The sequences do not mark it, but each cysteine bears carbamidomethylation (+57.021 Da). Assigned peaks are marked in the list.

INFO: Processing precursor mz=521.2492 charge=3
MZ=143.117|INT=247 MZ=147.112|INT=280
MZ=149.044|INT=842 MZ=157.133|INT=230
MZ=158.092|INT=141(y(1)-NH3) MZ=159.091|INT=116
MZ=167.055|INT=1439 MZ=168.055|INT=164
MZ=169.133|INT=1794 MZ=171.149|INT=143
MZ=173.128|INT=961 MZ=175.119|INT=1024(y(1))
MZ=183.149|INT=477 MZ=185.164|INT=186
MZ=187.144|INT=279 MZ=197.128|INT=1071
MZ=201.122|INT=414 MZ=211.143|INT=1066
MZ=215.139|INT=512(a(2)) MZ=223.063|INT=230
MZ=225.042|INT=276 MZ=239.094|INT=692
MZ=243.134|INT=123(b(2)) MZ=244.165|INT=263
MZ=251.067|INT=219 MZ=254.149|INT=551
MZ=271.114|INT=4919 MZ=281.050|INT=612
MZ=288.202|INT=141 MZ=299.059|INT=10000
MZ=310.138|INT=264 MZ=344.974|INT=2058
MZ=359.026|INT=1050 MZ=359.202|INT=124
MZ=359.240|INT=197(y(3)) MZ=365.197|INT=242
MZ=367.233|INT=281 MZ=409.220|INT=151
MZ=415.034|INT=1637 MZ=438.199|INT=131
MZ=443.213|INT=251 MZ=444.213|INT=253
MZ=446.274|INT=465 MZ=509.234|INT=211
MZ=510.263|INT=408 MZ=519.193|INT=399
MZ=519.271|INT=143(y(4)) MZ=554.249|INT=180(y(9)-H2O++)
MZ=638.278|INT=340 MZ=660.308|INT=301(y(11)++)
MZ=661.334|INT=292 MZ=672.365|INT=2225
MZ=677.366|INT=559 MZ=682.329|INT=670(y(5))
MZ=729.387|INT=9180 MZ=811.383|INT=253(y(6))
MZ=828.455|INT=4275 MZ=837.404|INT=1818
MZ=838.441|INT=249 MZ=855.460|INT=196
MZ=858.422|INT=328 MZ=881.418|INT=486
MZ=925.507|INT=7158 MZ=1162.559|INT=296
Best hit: ELPPDQAEYCIAR, probability 0.90
Modifications: only the fixed ones | Calculated monoisotopic mass: 1560.7242 Da | Precursor mass error: +1.0 ppm | Share of listed intensity explained: 5% | Backbone bonds with an ion: 6 of 12 | Neutral mass: 1560.726 Da | Order taken from the database: E1-L2, P3-A7, I11-A12

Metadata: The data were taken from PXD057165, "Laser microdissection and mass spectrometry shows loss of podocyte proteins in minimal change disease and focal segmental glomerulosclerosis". Organism of origin: Homo sapiens. Peptides were generated by digestion with trypsin. Instrument | Q Exactive.